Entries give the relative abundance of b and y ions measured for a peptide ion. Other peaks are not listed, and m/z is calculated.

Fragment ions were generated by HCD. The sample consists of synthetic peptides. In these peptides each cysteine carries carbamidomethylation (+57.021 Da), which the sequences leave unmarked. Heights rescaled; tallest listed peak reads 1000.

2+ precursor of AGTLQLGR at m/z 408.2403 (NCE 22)
129.066;69 <b(2)>
175.119;30 <y(1)>
230.114;258 <b(3)>
232.140;246 <y(2)>
237.145;36 <y(4)²⁺>
293.687;153 <y(5)²⁺>
343.198;86 <b(4)>
344.211;239 <y(6)²⁺>
345.224;459 <y(3)>
372.722;69 <y(7)²⁺>
471.256;42 <b(5)>
473.283;1000 <y(4)>
584.340;19 <b(6)>
586.367;350 <y(5)>
641.362;4 <b(7)>
687.415;96 <y(6)>
744.436;84 <y(7)>

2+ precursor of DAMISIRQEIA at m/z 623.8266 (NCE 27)
187.071;202 <b(2)>
203.139;149 <y(2)>
318.112;768 <b(3)>
431.196;174 <b(4)>
458.239;27 <b(8)²⁺>
465.274;19 <y(8)²⁺>
518.228;59 <b(5)>
522.761;174 <b(9)²⁺>
530.795;39 <y(9)²⁺>
616.341;167 <y(5)>
729.425;154 <y(6)>
787.413;57 <b(7)>
816.457;1000 <y(7)>
915.472;44 <b(8)>
929.541;442 <y(8)>
1044.514;472 <b(9)>
1060.582;64 <y(9)>

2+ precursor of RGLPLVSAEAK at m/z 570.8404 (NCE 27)
147.113;298 <y(1)>
218.150;750 <y(2)>
318.713;37 <b(6)²⁺>
327.214;57 <b(3)>
347.193;74 <y(3)>
362.229;47 <b(7)²⁺>
397.748;40 <b(8)²⁺>
418.230;55 <y(4)>
462.269;92 <b(9)²⁺>
497.788;12 <b(10)²⁺>
505.262;145 <y(5)>
537.351;111 <b(5)>
636.419;288 <b(6)>
723.451;140 <b(7)>
794.488;215 <b(8)>
814.467;40 <y(8)>
923.531;1000 <b(9)>
984.572;39 <y(10)>
994.568;457 <b(10)>

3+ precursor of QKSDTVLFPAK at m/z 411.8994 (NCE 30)
147.113;161 <y(1)>
158.105;21 <y(3)²⁺>
218.150;145 <y(2)>
231.639;9 <y(4)²⁺>
257.161;10 <b(2)>
280.637;6 <b(5)²⁺>
288.181;8 <y(5)²⁺>
315.203;1000 <y(3)>
459.220;19 <b(4)>
462.271;359 <y(4)>
560.267;94 <b(5)>
575.355;276 <y(5)>
659.336;50 <b(6)>
674.424;24 <y(6)>
772.420;9 <b(7)>

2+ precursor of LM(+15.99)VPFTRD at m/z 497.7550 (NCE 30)
261.127;600 <b(2)>
290.146;8 <y(2)>
318.161;60 <y(5)²⁺>
360.195;111 <b(3)>
367.695;17 <y(6)²⁺>
391.194;17 <y(3)>
431.236;1 <b(7)²⁺>
441.213;7 <y(7)²⁺>
457.248;1 <b(4)>
538.262;29 <y(4)>
635.315;1000 <y(5)>
734.383;454 <y(6)>
881.419;42 <y(7)>

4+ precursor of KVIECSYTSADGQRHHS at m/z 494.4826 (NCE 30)
106.050;161 <y(1)>
243.109;68 <y(2)>
341.255;64 <b(3)>
361.178;70 <y(6)²⁺>
365.836;38 <y(10)³⁺>
454.210;143 <y(8)²⁺>
470.297;106 <b(4)>
491.239;73 <b(8)²⁺>
497.726;446 <y(9)²⁺>
548.250;1000 <y(10)²⁺>
616.276;31 <y(16)³⁺>
629.782;212 <y(11)²⁺>
673.298;136 <y(12)²⁺>
717.360;234 <b(6)>
721.349;154 <y(6)>
880.423;45 <b(7)>